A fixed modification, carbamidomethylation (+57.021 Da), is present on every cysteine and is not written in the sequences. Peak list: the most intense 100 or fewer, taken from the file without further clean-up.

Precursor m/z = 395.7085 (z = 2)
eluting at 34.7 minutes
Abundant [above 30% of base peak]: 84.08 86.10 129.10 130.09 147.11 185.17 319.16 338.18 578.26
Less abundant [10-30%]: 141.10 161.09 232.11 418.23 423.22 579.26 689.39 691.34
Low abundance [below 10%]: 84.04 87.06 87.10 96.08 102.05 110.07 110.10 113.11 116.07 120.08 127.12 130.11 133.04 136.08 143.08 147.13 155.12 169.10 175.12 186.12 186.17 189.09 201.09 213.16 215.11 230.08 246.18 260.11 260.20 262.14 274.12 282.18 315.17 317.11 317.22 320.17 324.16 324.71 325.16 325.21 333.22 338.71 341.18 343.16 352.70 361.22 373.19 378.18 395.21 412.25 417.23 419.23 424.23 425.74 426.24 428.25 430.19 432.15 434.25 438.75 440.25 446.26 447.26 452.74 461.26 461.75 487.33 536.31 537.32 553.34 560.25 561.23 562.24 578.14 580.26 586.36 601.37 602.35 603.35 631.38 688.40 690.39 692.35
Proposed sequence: VICVGDK, 98%
PTMs: only the fixed ones; Elemental formula: C33H59N9O11S; Calculated mass: 789.4055 Da; Error: -3.8 ppm; Explained intensity: 60%; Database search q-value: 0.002; Source protein: ATP synthase subunit gamma (732965, Q1HPX4); Organism: Bombyx mori
Fragment ions:
  84.08 imm K-NH3
  86.10 imm L/I
  87.10 imm L/I iso1
  129.10 y1-H2O
  130.09 y1-NH3
  130.11 y1-H2O iso1
  133.04 imm C(cam)
  147.11 y1
  185.17 a2
  186.17 a2 iso1
  213.16 b2
  232.11 CV-CO internal
  260.11 CV internal
  262.14 y2
  274.12 IC internal
  319.16 y3
  320.17 y3 iso1
  373.19 b3
  418.23 y4
  419.23 y4 iso1
  432.15 CVGD internal
  560.25 y5-H2O
  561.23 y5-NH3
  562.24 y5-NH3 iso1
  578.26 y5
  579.26 y5 iso1
  580.26 y5 iso2
  691.34 y6
  692.35 y6 iso1

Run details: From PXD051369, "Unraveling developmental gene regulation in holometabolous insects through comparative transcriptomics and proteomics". Taxon: Bombyx mori. Conditions of this sample: material: whole animal; time: egg, freshly laid (white); stage: egg. The digestion used trypsin. Fragmentation was carried out by HCD, with Orbitrap Exploris 480 as the instrument.